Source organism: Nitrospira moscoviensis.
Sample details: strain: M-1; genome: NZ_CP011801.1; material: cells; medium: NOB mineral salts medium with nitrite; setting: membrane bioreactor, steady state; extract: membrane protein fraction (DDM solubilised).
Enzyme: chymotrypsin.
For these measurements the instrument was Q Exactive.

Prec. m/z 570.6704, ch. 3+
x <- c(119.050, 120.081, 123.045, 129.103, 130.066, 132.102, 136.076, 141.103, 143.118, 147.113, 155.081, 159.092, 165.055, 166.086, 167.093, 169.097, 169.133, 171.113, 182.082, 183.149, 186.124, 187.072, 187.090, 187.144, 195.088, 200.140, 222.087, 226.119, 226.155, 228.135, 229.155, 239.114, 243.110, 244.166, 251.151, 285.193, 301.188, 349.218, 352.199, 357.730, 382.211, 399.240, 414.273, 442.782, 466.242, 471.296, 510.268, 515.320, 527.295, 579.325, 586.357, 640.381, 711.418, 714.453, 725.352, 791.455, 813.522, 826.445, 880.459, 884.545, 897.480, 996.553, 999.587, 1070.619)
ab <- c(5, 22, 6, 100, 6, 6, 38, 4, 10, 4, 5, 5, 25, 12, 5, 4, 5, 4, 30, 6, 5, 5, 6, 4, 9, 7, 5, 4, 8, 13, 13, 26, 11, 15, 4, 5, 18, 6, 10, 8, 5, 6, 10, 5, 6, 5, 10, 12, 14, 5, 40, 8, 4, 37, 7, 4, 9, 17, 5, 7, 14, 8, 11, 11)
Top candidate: KGVNQLADAVKATLGPK (99%)
Chemical formula: C75H132N22O23
Theoretical neutral mass: 1708.9836 Da
Error: +3.4 ppm
Bond coverage: 16 of 16
Specificity: one end was not made by the enzyme
Order not shown by the fragments: none
Annotation: y1 147.113 | y2 244.166 | y3 301.188 | y4 414.273 | y5 515.320 | y6 586.357 | y7 714.453 | y7++ 357.730 | y8 813.522 | y9++ 442.782 | y10 999.587 | y11 1070.619 | y16++ 791.455 | b2 186.124 | b3 285.193 | b4 399.240 | b5 527.295 | b6 640.381 | b7 711.418 | b8 826.445 | b9 897.480 | b10 996.553 | y1-H2O 129.103 | y2-H2O 226.155 | y7-NH3++ 349.218 | b2-NH3 169.097 | b4-NH3 382.211 | b5-NH3 510.268 | b9-NH3 880.459 | int(AV-CO) 143.118 | int(GP) 155.081 | int(AV) 171.113 | int(AD) 187.072 | int(KA) 200.140 | int(NQ) 243.110